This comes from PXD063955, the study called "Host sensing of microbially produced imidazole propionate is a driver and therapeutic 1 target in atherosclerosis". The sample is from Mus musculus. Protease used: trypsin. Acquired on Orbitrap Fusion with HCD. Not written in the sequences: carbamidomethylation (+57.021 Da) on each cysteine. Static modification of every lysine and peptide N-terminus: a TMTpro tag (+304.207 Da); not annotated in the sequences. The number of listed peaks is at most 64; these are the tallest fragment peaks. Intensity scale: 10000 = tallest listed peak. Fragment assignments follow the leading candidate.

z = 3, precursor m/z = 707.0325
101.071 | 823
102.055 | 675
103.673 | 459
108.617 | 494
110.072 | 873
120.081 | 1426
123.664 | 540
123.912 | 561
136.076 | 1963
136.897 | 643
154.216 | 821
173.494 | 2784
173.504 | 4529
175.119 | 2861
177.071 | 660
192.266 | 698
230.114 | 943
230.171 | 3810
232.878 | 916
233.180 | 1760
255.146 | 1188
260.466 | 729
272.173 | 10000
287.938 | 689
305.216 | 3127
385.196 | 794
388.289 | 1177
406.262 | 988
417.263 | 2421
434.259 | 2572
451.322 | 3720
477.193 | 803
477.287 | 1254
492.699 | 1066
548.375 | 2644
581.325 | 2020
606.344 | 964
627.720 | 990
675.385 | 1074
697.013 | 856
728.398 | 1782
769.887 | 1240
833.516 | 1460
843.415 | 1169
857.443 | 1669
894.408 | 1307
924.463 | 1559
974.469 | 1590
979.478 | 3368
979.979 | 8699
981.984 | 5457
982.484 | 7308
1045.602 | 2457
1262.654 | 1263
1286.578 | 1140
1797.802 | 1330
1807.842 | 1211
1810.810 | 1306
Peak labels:
m/z 175.12: y1
m/z 272.17: y2
m/z 833.52: y4
m/z 417.26: y4++
m/z 1045.60: y6
m/z 1262.65: y8
m/z 769.89: y10++
m/z 843.42: y11++
m/z 434.26: b1
m/z 581.33: b2
m/z 728.40: b3
m/z 857.44: b4
m/z 1286.58: b8
m/z 924.46: b10++
m/z 255.15: y2-NH3
m/z 406.26: a1
m/z 102.06: imm. E
m/z 120.08: imm. F
m/z 305.22: cleaved tag
Putative peptide: EFFEGCPDKEPR
Est. probability: 99%
Could also be: none found
PTMs: only the fixed ones; Error: +2.6 ppm; Explained intensity: 36%; Cleavages seen: 8 of 11; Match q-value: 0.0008; Observed mass: 2118.076 Da; Cleavage: one end was not made by the enzyme; Residues the ladder does not order: G5-C6, P7-D8, K9-E10